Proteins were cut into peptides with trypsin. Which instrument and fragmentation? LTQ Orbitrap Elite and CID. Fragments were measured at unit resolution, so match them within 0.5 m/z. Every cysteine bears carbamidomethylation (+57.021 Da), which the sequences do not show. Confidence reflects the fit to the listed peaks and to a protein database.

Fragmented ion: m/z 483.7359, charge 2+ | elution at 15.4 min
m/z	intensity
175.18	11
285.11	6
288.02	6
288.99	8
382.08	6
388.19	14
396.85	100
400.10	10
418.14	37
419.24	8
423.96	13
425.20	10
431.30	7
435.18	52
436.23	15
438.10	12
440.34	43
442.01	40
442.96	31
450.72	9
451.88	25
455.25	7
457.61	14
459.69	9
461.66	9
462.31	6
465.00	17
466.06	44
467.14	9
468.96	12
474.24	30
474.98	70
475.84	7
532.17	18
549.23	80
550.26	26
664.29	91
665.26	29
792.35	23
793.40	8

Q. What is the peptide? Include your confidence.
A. SSKDNPYR (very strong, 99%)

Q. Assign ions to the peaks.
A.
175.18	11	y1 or b2
285.11	6	b3-H2O
288.02	6	?
288.99	8	?
382.08	6	?
388.19	14	?
396.85	100	y6++ or b7++
400.10	10	b4-H2O
418.14	37	b4
419.24	8	b4 isotope
423.96	13	?
425.20	10	?
431.30	7	y7-H2O++
435.18	52	y3
436.23	15	y3 isotope
438.10	12	?
440.34	43	y7++
442.01	40	?
442.96	31	?
450.72	9	?
451.88	25	?
455.25	7	?
457.61	14	?
459.69	9	?
461.66	9	?
462.31	6	?
465.00	17	?
466.06	44	?
467.14	9	?
468.96	12	?
474.24	30	?
474.98	70	parent-H2O++
475.84	7	?
532.17	18	b5
549.23	80	y4
550.26	26	y4 isotope
664.29	91	y5
665.26	29	y5 isotope
792.35	23	y6 or b7
793.40	8	?

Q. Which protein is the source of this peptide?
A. Alpha,alpha-phosphotrehalase (HNR31_002610, A0A7W0C0L9), residues 117 to 124.

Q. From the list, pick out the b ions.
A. b4 and b5.

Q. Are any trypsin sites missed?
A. Yes, 1: after K3.

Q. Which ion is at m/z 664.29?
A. m/z 664.29 is labelled y5, which refers to the last 5 residues (DNPYR), charge 1+.